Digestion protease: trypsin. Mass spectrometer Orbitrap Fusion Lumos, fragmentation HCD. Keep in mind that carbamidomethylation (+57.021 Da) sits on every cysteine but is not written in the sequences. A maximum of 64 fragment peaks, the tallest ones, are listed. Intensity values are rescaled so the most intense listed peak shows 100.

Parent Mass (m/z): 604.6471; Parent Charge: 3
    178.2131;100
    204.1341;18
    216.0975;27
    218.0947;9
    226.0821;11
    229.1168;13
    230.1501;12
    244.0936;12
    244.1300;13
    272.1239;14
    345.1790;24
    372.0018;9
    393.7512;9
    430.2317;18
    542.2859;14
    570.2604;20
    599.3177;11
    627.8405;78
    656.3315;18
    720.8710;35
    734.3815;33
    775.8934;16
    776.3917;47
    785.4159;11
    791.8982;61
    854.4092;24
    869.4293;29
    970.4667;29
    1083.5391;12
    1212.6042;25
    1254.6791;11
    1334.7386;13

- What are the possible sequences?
  TKDGVVEITGK(gg)HEER
Conf.: confident, 99%

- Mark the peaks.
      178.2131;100 [?]
    204.1341;18 [?]
    216.0975;27 [?]
    218.0947;9 [?]
    226.0821;11 [?]
    229.1168;13 [?]
    230.1501;12 [b2]
    244.0936;12 [?]
    244.1300;13 [?]
    272.1239;14 [int. DGV]
    345.1790;24 [b3]
    372.0018;9 [?]
    393.7512;9 [?]
    430.2317;18 [?]
    542.2859;14 [y8++]
    570.2604;20 [y4]
    599.3177;11 [?]
    627.8405;78 [?]
    656.3315;18 [y10++]
    720.8710;35 [?]
    734.3815;33 [y12++]
    775.8934;16 [?]
    776.3917;47 [?]
    785.4159;11 [?]
    791.8982;61 [y13++]
    854.4092;24 [?]
    869.4293;29 [y6]
    970.4667;29 [y7]
    1083.5391;12 [y8]
    1212.6042;25 [y9]
    1254.6791;11 [?]
    1334.7386;13 [?]

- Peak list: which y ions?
  y4, y6, y7, y8, y9, y10, y12 and y13.

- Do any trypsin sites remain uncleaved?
  No cut occurred after K2, so the count is 1.

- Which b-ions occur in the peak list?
  b2 and b3.

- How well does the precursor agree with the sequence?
  Calculated m/z: 604.6464; error: +1.2 ppm.